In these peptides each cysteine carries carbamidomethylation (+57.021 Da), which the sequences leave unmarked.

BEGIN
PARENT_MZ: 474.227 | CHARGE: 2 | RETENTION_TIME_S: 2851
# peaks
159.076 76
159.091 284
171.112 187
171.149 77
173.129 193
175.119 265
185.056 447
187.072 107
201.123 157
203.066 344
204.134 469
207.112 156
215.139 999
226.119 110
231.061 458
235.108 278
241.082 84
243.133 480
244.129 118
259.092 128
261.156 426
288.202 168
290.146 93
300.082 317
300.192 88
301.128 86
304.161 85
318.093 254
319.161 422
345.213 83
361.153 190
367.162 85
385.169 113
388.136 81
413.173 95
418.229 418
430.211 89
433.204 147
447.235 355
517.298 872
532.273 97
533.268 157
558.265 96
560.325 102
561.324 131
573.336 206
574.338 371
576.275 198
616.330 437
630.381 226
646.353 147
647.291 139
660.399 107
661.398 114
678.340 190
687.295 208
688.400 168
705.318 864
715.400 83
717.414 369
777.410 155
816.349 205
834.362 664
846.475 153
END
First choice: LEEEWNK
Confidence: 0.99
Modifications: none
Chemical formula: C42H62N10O15
Bonds covered: 5 of 6
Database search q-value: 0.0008
Protein match: Transketolase (tkt, O67642)
Precursor neutral mass: 946.439 Da
Peptide ends: one end was not made by the enzyme
What each peak is: 159.09 (imm W), 215.14 (a2+), 243.13 (b2+), 244.13 (y2-NH3+), 261.16 (y2+), 388.14 (internal EEE), 430.21 (y3-NH3+), 447.24 (y3+), 558.27 (y4-H2O+), 576.28 (y4+), 687.30 (b5+), 705.32 (y5+), 816.35 (y6-H2O+), 834.36 (y6+)

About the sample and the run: Taxon: Aquifex aeolicus. Experimental condition: strain: VF5; material: cells; medium: SME mineral medium with thiosulfate under H2/CO2; time: late exponential phase; extract: total protein extract (5% SDS), S-Trap digestion. Proteolysis: trypsin. Acquisition details: instrument Q Exactive, fragmentation HCD.